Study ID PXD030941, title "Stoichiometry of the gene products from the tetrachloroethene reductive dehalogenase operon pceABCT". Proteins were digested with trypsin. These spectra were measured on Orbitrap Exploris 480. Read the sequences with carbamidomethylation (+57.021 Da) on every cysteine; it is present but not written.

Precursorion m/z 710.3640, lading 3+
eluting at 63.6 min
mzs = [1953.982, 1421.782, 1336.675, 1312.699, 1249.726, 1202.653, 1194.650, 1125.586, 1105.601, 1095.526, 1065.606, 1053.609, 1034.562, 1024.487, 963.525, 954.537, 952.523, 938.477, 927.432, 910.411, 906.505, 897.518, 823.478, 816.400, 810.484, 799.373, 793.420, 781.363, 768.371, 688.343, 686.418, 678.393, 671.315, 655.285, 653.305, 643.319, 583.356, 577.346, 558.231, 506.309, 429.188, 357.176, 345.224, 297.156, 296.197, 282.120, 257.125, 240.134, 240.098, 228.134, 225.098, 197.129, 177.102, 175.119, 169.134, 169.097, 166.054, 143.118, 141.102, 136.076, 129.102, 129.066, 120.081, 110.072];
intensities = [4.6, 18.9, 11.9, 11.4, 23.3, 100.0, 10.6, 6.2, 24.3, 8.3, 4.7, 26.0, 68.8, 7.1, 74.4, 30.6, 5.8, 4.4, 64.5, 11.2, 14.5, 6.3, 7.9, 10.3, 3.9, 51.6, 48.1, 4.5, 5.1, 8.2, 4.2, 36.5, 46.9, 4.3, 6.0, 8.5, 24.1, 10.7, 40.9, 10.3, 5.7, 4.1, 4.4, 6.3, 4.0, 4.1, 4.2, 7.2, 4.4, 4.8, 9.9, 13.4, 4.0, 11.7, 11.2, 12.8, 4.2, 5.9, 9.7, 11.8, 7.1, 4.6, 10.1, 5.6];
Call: SHGFEIQQPAAGLDTAFIAR (near certain, 99%)
Elemental formula: C95H145N27O29 | Calculated monoisotopic mass: 2128.0702 Da | Explained intensity: 73% | Cleavages seen: 16 of 19 | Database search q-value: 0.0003 | Residues the ladder does not order: S1-H2, F17-A19
Fragment ions: {"110.072": "immonium H", "120.081": "immonium F", "129.066": "AG internal", "141.102": "PA-CO internal", "169.097": "PA internal", "175.119": "y1", "225.098": "b2", "240.134": "PAA internal", "257.125": "QQ internal", "282.120": "b3", "297.156": "QPA internal", "357.176": "AGLD internal", "429.188": "b4", "506.309": "y4", "558.231": "b5", "577.346": "y5", "643.319": "a6", "653.305": "b6-H2O", "671.315": "b6", "678.393": "y6", "781.363": "b7-H2O", "793.420": "y7", "799.373": "b7", "906.505": "y8", "910.411": "b8-NH3", "927.432": "b8", "963.525": "y9", "1024.487": "b9", "1034.562": "y10", "1095.526": "b10", "1105.601": "y11", "1202.653": "y12", "1312.699": "y13-H2O", "1336.675": "b13"}